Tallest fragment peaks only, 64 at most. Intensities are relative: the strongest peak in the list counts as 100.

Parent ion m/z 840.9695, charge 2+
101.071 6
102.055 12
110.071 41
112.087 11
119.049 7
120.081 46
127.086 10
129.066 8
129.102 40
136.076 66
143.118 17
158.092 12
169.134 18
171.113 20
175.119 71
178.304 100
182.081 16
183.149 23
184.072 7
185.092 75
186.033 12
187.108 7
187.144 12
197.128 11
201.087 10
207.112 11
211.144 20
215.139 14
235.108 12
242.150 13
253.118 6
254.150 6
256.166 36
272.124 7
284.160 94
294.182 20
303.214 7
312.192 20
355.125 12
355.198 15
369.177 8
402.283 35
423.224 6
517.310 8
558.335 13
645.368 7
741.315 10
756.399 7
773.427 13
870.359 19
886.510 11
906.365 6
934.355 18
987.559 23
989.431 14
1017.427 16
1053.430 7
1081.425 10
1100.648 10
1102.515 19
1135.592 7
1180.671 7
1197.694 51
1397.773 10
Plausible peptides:
- [Acetyl]-AAVAEPLTLQQDVKR - 99%
Mods: acetylation on the N-terminus | Formula: C73H125N21O24 | Calculated mass: 1679.9206 Da | Error: +2.3 ppm | Bonds covered: 13 of 14 | Organism: Scylla paramamosain
Explained peaks:
y1: 175.12
y2: 303.21
y3: 402.28
y4: 517.31
y5: 645.37
y6: 773.43
y7: 886.51
y8: 987.56
y9: 1100.65
y10: 1197.69
y12: 1397.77
b2: 185.09
b3: 284.16
b4: 355.20
y1-NH3: 158.09
y6-NH3: 756.40
y10-NH3: 1180.67
a3: 256.17
int. AVA: 242.15
int. PLT-H2O: 294.18
int. PLT: 312.19
Q immonium: 101.07
E immonium: 102.06
R-NH3 immonium: 112.09

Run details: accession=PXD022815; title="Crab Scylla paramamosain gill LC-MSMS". Taxon: Scylla paramamosain. Proteolysis was carried out with trypsin. Acquisition details: instrument Orbitrap Fusion Lumos, fragmentation HCD.